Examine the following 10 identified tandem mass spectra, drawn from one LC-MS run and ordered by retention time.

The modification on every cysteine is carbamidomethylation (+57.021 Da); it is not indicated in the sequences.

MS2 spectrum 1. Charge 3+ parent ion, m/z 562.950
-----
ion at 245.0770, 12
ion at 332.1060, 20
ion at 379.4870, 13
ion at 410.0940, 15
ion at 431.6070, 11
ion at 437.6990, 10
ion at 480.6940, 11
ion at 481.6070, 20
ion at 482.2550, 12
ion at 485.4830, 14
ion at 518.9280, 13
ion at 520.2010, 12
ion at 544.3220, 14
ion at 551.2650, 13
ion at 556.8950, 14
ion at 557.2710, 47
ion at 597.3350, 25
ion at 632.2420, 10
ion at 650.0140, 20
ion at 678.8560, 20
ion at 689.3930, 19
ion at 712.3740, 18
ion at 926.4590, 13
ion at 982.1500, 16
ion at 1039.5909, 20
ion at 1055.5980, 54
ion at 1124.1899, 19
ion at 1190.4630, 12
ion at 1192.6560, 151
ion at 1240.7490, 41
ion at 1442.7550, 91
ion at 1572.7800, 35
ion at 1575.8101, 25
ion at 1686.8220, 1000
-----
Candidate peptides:
  DESYHNRPAIETVR (prob. 90%)
Annotated peaks: 1686.8220 precursor; 1192.6560 y10; 1442.7550 y12; 1055.5980 y9; 557.2710 precursor-NH3 3+; 332.1060 b3; 245.0770 b2

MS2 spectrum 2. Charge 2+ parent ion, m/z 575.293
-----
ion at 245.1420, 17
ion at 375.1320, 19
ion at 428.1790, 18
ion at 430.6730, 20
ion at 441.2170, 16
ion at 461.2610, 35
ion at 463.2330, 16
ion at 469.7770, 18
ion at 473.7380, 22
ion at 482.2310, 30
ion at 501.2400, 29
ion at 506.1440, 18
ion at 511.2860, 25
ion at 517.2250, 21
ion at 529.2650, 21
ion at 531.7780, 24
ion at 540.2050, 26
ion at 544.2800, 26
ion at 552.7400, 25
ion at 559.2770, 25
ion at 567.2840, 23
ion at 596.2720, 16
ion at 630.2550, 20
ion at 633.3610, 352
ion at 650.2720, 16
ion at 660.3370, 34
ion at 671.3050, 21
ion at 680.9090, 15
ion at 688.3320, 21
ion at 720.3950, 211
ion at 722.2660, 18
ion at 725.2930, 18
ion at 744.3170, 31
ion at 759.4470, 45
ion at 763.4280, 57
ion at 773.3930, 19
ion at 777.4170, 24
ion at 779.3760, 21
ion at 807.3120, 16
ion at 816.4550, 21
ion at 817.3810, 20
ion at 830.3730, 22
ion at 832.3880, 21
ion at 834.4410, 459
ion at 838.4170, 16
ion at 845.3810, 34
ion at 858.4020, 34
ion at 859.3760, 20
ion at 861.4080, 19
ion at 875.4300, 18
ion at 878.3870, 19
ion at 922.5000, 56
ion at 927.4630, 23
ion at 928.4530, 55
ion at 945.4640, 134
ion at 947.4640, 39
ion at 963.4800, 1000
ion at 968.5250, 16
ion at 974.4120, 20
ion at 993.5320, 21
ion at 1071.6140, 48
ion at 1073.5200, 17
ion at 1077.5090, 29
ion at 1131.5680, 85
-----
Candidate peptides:
  SVENSPFIEK (prob. 99%)
Annotated peaks: 963.4800 y8; 834.4410 y7; 633.3610 y5; 720.3950 y6; 945.4640 y8-H2O; 744.3170 b7-NH3; 531.7780 y9 2+; 517.2250 b5; 428.1790 internal ENSP; 596.2720 b6-H2O

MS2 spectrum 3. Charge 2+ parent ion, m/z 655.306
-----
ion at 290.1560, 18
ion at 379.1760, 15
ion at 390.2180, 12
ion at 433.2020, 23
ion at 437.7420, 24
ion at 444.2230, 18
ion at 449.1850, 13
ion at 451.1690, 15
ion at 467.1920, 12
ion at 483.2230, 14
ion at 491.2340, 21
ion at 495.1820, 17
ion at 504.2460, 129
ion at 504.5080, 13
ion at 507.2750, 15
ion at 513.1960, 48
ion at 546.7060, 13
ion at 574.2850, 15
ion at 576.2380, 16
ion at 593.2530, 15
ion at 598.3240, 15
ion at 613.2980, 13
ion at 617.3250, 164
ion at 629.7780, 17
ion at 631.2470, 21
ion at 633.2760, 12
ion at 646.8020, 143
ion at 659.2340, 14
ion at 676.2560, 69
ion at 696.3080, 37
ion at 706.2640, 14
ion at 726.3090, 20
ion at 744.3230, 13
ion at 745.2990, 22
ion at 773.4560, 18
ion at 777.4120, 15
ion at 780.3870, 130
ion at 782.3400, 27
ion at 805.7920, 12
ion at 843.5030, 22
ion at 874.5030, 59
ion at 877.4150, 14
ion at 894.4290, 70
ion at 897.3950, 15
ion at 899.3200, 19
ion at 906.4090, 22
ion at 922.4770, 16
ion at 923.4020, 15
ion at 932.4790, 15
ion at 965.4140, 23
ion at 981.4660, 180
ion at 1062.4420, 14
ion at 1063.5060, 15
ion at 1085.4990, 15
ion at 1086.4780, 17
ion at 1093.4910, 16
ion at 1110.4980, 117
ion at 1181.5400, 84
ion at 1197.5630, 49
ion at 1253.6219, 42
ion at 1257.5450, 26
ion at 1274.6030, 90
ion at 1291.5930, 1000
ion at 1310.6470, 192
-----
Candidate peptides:
  QAESNYLDVDR (prob. 99%)
Annotated peaks: 981.4660 y8; 617.3250 y5; 780.3870 y6; 1110.4980 y9; 1181.5400 y10; 894.4290 y7; 676.2560 b6-NH3; 513.1960 b5-NH3; 491.2340 y8 2+

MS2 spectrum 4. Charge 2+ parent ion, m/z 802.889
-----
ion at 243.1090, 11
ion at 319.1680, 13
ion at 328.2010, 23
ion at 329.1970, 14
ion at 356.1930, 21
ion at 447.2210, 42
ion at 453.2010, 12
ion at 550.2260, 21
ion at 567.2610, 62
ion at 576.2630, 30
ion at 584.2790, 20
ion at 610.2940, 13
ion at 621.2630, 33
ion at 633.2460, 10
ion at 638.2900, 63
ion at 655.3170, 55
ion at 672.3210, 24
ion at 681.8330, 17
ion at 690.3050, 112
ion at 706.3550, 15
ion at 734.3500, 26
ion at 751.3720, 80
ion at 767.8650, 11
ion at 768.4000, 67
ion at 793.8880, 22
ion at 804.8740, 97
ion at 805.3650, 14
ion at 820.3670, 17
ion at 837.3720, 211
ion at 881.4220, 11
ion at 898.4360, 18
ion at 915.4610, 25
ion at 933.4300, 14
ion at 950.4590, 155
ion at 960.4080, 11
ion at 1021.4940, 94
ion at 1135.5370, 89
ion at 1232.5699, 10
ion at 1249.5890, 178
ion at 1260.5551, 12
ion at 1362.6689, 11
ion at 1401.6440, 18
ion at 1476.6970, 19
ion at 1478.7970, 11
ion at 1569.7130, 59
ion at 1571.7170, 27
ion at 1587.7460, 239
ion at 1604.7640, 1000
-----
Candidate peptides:
  AGNINNALFNEGADGK (prob. 99%)
Annotated peaks: 1604.7640 precursor; 837.3720 y8; 1249.5890 y12; 950.4590 y9; 690.3050 y7; 1021.4940 y10; 1135.5370 y11; 751.3720 b8-NH3; 768.4000 b8; 638.2900 b7-NH3; 655.3170 b7; 447.2210 y5; 576.2630 y6; 915.4610 b9; 328.2010 a4; 793.8880 precursor-H2O 2+; 356.1930 b4; 584.2790 b6; 1476.6970 y14; 1401.6440 b14; 898.4360 b9-NH3; 681.8330 y13 2+; 933.4300 y9-NH3; 243.1090 b3; 1362.6689 y13

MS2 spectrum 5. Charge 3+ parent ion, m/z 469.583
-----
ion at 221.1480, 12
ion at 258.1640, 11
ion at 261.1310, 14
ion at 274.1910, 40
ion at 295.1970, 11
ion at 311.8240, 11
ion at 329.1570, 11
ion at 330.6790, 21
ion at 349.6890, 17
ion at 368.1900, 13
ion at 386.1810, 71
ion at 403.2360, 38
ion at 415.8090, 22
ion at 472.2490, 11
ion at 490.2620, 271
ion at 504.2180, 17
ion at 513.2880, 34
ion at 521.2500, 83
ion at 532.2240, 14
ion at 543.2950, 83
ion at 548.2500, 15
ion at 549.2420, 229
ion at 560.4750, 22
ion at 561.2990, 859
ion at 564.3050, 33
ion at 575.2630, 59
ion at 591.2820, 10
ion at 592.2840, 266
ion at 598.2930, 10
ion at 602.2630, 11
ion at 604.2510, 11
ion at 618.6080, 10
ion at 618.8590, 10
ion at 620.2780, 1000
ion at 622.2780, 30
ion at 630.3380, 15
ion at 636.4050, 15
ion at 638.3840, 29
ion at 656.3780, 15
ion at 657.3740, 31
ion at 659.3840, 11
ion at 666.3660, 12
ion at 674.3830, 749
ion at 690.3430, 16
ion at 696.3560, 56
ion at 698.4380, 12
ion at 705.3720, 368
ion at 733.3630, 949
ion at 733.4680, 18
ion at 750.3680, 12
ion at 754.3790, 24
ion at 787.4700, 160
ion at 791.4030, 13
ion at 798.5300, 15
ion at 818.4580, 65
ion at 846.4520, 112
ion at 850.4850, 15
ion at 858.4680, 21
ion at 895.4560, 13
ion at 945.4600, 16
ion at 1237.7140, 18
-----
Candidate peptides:
  RGDGYALLASEVR (prob. 99%)
Annotated peaks: 620.2780 b6; 733.3630 b7; 561.2990 y5; 674.3830 y6; 705.3720 a7; 490.2620 y4; 592.2840 a6; 549.2420 b5; 787.4700 y7; 846.4520 b8; 521.2500 a5; 386.1810 b4; 818.4580 a8; 274.1910 y2; 656.3780 y6-H2O; 329.1570 b3; 602.2630 b6-H2O; 472.2490 y4-H2O

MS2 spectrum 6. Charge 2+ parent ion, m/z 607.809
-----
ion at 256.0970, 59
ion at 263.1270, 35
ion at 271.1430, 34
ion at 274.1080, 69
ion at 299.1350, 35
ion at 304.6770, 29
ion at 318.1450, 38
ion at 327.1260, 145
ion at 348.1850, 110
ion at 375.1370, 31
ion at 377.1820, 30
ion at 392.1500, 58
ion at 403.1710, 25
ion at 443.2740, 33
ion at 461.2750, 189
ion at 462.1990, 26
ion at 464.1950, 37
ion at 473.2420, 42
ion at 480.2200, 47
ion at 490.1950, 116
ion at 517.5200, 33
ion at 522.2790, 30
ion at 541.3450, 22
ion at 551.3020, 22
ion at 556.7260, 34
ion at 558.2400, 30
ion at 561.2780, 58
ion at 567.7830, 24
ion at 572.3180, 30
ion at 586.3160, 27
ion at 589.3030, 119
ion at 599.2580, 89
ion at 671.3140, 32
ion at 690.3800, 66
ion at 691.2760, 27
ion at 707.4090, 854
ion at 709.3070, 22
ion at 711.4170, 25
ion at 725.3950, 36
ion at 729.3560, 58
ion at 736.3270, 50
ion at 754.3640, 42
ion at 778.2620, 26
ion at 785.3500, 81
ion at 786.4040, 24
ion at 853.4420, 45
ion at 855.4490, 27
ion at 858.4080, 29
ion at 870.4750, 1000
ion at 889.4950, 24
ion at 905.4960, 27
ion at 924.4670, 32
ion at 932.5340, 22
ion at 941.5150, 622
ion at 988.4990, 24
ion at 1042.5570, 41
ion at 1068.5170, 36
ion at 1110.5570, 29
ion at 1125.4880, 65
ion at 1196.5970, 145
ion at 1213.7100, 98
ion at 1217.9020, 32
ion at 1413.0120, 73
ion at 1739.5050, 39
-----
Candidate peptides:
  DGTAYVFINSK (prob. 99%)
Annotated peaks: 870.4750 y7; 707.4090 y6; 941.5150 y8; 461.2750 y4; 327.1260 b4-H2O; 490.1950 b5-H2O; 348.1850 y3; 274.1080 b3; 690.3800 y6-NH3; 256.0970 b3-H2O; 736.3270 b7-H2O; 853.4420 y7-NH3; 1042.5570 y9; 1068.5170 b10; 924.4670 y8-NH3; 304.6770 y5 2+

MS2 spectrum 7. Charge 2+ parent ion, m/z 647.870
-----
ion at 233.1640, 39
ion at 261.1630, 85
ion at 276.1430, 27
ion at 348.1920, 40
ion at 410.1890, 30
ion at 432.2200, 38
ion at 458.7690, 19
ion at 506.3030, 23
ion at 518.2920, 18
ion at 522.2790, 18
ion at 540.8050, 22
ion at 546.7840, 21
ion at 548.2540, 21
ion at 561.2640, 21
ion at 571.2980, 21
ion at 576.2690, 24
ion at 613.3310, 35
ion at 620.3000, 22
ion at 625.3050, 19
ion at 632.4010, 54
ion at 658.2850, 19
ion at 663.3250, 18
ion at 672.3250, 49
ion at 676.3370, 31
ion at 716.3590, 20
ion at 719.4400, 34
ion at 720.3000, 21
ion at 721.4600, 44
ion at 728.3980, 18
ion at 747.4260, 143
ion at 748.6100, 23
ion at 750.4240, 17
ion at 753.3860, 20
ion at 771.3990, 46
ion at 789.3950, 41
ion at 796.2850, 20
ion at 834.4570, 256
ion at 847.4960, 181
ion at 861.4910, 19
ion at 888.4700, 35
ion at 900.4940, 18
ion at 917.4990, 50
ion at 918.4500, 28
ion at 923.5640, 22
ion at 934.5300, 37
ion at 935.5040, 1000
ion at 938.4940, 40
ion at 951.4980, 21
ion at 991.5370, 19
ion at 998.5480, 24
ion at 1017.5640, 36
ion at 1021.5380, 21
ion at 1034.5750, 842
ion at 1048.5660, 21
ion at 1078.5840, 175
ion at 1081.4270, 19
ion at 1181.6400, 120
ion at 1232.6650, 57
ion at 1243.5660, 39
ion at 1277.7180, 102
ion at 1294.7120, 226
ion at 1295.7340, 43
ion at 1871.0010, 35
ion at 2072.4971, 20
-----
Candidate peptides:
  IFVTSDTATIVK (prob. 99%)
Annotated peaks: 935.5040 y9; 1034.5750 y10; 834.4570 y8; 747.4260 y7; 1181.6400 y11; 261.1630 b2; 632.4010 y6; 917.4990 y9-H2O; 348.1920 internal FVT; 233.1640 a2; 918.4500 b9-H2O

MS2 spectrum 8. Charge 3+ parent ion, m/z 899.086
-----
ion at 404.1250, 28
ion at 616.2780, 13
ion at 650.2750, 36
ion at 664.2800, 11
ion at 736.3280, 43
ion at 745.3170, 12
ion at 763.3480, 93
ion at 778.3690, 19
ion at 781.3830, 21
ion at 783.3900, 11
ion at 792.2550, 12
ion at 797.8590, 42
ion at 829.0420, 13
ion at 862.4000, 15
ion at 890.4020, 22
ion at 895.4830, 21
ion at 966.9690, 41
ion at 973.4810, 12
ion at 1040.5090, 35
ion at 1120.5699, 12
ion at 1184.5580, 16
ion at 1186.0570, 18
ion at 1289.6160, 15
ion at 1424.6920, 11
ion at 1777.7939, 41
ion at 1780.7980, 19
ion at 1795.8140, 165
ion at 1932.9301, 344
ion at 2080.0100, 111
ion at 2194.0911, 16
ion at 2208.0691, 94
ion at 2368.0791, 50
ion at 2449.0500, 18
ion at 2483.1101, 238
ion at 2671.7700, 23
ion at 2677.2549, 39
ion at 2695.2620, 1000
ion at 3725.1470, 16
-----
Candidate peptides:
  VIDCQFPLQNLDTEASKPDGYER (prob. 90%)
Annotated peaks: 2695.2620 precursor; 1932.9301 y17; 2483.1101 y21; 2080.0100 y18; 2208.0691 y19; 763.3480 b6; 2368.0791 y20; 736.3280 y6; 797.8590 y14 2+; 966.9690 y17 2+; 1040.5090 y18 2+; 404.1250 internal DCQ; 1184.5580 y20 2+; 1289.6160 y22-H2O 2+; 616.2780 b5; 973.4810 b8

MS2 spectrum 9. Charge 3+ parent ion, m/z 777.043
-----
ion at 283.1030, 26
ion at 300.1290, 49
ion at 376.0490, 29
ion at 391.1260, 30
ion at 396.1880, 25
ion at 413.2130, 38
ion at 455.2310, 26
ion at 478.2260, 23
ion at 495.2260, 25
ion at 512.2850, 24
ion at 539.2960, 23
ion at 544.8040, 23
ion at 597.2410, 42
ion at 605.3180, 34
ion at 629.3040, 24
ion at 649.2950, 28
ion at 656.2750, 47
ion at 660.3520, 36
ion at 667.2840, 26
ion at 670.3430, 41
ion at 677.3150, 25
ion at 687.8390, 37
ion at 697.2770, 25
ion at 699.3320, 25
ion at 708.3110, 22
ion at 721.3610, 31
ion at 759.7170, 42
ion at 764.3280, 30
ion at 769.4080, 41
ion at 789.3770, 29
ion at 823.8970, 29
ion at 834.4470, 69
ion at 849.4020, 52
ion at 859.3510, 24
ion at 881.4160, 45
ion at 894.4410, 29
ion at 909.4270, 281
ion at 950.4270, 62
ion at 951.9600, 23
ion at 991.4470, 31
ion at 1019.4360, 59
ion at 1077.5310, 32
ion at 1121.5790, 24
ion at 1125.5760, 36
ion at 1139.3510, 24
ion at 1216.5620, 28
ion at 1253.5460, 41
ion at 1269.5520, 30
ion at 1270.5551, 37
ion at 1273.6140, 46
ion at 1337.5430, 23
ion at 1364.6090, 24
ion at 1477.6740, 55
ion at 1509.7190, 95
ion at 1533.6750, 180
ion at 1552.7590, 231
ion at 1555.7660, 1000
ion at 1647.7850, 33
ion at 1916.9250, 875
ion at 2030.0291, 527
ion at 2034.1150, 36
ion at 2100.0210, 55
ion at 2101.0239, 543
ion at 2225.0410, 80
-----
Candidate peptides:
  NNAIVGNIGHFDNEIDMAGVTK (prob. 90%)
Annotated peaks: 1916.9250 y18; 2101.0239 y20; 2030.0291 y19; 909.4270 y17 2+; 1533.6750 y14; 834.4470 y8; 1477.6740 b14-H2O; 300.1290 b3; 413.2130 b4; 1077.5310 y10; 721.3610 y7; 823.8970 y15 2+; 283.1030 b3-NH3; 396.1880 b4-NH3; 512.2850 b5

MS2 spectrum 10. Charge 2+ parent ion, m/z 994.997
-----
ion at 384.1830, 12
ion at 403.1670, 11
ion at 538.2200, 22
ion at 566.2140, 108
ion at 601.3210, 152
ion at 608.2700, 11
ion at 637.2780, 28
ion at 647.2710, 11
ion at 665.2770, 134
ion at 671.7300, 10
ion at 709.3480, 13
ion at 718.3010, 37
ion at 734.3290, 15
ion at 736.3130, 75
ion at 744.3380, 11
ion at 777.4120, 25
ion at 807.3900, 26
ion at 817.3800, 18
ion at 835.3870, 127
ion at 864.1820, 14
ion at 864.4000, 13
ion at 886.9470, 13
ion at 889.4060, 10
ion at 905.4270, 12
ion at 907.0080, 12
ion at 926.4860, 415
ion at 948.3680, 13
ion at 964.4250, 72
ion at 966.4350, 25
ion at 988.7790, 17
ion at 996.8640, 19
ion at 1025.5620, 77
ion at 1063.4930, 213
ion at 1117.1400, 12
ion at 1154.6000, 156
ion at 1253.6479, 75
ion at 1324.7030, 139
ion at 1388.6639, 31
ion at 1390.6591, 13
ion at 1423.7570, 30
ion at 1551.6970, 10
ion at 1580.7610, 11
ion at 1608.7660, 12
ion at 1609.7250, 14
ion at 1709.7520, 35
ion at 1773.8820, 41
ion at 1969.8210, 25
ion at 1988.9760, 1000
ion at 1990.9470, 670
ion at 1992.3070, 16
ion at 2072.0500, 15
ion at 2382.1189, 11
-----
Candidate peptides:
  TDEGYVAVEVPEVPEEVK (prob. 90%)
Annotated peaks: 1988.9760 precursor; 926.4860 y8; 1063.4930 b10; 1154.6000 y10; 601.3210 y5; 1324.7030 y12; 665.2770 b6; 835.3870 b8; 566.2140 b5; 1025.5620 y9; 1253.6479 y11; 736.3130 b7; 964.4250 b9; 718.3010 b7-H2O; 1388.6639 b13; 1423.7570 y13; 807.3900 a8; 538.2200 a5; 817.3800 b8-H2O; 886.9470 y16 2+; 647.2710 b6-H2O

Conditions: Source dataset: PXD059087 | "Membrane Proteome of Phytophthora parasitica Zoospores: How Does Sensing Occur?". The specimen is from Phytophthora nicotianae. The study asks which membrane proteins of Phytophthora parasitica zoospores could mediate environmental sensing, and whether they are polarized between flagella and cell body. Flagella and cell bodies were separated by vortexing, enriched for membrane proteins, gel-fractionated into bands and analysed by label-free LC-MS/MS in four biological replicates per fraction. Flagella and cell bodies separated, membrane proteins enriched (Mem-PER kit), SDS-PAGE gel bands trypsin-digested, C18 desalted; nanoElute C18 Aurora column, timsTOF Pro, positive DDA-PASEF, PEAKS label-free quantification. Conditions of this sample: material: zoospore cell body membrane fraction; time: zoospore stage; medium: V8 liquid medium, then 2% water agar for 7 days, zoospores released in water; extract: membrane-enriched (Mem-PER), SDS-PAGE gel band in-gel tryptic digest. The peptides come from proteins digested with trypsin. The instrument in this experiment was timsTOF Pro.